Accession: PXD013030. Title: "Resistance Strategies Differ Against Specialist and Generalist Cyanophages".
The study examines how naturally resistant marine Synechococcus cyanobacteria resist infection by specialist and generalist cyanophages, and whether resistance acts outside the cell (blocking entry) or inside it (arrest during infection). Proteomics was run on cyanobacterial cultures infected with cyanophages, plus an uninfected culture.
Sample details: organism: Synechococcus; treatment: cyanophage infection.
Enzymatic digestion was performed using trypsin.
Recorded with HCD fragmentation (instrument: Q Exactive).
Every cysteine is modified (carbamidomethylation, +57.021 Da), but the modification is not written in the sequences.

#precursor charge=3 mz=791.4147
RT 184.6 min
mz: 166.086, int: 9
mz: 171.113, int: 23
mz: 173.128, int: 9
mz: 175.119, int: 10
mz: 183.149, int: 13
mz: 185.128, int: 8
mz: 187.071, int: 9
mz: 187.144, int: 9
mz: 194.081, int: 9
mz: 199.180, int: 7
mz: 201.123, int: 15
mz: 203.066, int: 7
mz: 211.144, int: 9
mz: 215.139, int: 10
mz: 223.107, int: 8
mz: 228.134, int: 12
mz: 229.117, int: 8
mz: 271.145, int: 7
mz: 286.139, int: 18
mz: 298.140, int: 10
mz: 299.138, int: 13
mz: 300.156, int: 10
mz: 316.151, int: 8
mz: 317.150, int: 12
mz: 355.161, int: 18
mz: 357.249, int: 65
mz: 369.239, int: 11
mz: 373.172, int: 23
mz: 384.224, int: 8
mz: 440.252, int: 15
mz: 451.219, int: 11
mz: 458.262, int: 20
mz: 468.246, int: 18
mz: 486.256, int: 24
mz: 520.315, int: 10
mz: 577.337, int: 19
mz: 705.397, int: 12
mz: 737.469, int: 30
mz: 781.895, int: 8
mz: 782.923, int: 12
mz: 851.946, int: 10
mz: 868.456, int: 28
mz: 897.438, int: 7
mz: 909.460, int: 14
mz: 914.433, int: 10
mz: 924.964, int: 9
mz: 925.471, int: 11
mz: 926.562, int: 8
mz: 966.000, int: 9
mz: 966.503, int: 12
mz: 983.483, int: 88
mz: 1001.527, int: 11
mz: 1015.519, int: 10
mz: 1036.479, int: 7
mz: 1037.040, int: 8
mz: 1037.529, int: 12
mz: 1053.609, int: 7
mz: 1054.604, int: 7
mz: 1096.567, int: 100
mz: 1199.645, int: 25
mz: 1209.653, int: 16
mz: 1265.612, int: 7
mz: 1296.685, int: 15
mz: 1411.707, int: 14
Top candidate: GEIAAIN[Deamidated]GLDLDGSDLSLNKEVK
Chance of being right: 80%
Interpreted peaks:
mz: 166.086, int: 9 [?]
mz: 171.113, int: 23 [?]
mz: 173.128, int: 9 [?]
mz: 175.119, int: 10 [?]
mz: 183.149, int: 13 [?]
mz: 185.128, int: 8 [?]
mz: 187.071, int: 9 [b2]
mz: 187.144, int: 9 [?]
mz: 194.081, int: 9 [?]
mz: 199.180, int: 7 [?]
mz: 201.123, int: 15 [?]
mz: 203.066, int: 7 [?]
mz: 211.144, int: 9 [?]
mz: 215.139, int: 10 [?]
mz: 223.107, int: 8 [?]
mz: 228.134, int: 12 [?]
mz: 229.117, int: 8 [?]
mz: 271.145, int: 7 [?]
mz: 286.139, int: 18 [?]
mz: 298.140, int: 10 [?]
mz: 299.138, int: 13 [?]
mz: 300.156, int: 10 [b3]
mz: 316.151, int: 8 [?]
mz: 317.150, int: 12 [?]
mz: 355.161, int: 18 [?]
mz: 357.249, int: 65 [?]
mz: 369.239, int: 11 [?]
mz: 373.172, int: 23 [?]
mz: 384.224, int: 8 [?]
mz: 440.252, int: 15 [?]
mz: 451.219, int: 11 [?]
mz: 458.262, int: 20 [?]
mz: 468.246, int: 18 [?]
mz: 486.256, int: 24 [?]
mz: 520.315, int: 10 [?]
mz: 577.337, int: 19 [?]
mz: 705.397, int: 12 [?]
mz: 737.469, int: 30 [?]
mz: 781.895, int: 8 [?]
mz: 782.923, int: 12 [?]
mz: 851.946, int: 10 [y16^2]
mz: 868.456, int: 28 [?]
mz: 897.438, int: 7 [?]
mz: 909.460, int: 14 [y17^2]
mz: 914.433, int: 10 [?]
mz: 924.964, int: 9 [?]
mz: 925.471, int: 11 [?]
mz: 926.562, int: 8 [?]
mz: 966.000, int: 9 [y18^2]
mz: 966.503, int: 12 [y18^2 13C]
mz: 983.483, int: 88 [?]
mz: 1001.527, int: 11 [y19^2]
mz: 1015.519, int: 10 [?]
mz: 1036.479, int: 7 [?]
mz: 1037.040, int: 8 [y20^2]
mz: 1037.529, int: 12 [?]
mz: 1053.609, int: 7 [?]
mz: 1054.604, int: 7 [?]
mz: 1096.567, int: 100 [?]
mz: 1199.645, int: 25 [?]
mz: 1209.653, int: 16 [?]
mz: 1265.612, int: 7 [?]
mz: 1296.685, int: 15 [?]
mz: 1411.707, int: 14 [?]